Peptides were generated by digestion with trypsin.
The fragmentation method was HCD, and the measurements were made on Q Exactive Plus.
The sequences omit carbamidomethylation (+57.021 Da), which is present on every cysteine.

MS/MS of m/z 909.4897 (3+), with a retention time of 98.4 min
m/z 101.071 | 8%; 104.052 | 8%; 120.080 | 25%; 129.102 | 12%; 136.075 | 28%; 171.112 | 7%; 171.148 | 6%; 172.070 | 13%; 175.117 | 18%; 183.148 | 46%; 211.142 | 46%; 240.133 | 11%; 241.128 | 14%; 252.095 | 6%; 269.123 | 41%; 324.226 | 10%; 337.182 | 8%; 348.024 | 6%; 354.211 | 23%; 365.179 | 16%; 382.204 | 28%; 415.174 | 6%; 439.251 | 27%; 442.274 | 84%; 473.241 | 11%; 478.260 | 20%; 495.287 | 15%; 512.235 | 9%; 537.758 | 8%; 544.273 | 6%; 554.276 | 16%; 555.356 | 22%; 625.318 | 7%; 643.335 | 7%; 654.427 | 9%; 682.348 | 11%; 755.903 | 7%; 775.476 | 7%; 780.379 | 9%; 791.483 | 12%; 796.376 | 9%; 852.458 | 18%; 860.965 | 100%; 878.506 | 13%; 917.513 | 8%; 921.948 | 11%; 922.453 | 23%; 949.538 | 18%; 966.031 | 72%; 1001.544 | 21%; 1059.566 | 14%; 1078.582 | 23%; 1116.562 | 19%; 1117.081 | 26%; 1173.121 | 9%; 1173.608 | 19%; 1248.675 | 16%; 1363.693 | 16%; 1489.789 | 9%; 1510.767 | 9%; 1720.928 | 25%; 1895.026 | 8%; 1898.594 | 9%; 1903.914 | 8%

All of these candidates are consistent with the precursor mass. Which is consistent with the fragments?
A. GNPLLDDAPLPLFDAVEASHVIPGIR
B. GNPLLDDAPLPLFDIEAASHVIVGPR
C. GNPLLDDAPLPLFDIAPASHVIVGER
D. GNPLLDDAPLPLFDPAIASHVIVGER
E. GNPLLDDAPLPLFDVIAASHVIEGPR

It's A: GNPLLDDAPLPLFDAVEASHVIPGIR. Match counts for b and y ions: 19 for A, 13 for B, 13 for C, 13 for D and 14 for E.

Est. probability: 99%
Ion assignments: 120.080 -> imm(F), 171.112 -> AV internal, 172.070 -> b2, 175.117 -> y1, 183.148 -> PL-CO internal, 211.142 -> PL internal, 241.128 -> a3, 252.095 -> b3-NH3, 269.123 -> b3, 324.226 -> PLL internal, 354.211 -> a4, 365.179 -> b4-NH3, 382.204 -> b4, 439.251 -> PLLD internal, 442.274 -> y4, 478.260 -> b5-NH3, 495.287 -> b5, 544.273 -> PLFDA internal, 554.276 -> PLLDD internal, 555.356 -> y5, 625.318 -> PLLDDA internal, 654.427 -> y6, 755.903 -> y14^2+, 791.483 -> y7, 796.376 -> b8, 852.458 -> y16-NH3^2+, 860.965 -> y16^2+, 878.506 -> y8, 917.513 -> y17^2+, 949.538 -> y9, 966.031 -> y18^2+, 1001.544 -> y19^2+, 1078.582 -> y10, 1116.562 -> y21^2+, 1173.121 -> y22^2+, 1510.767 -> y14, 1720.928 -> y16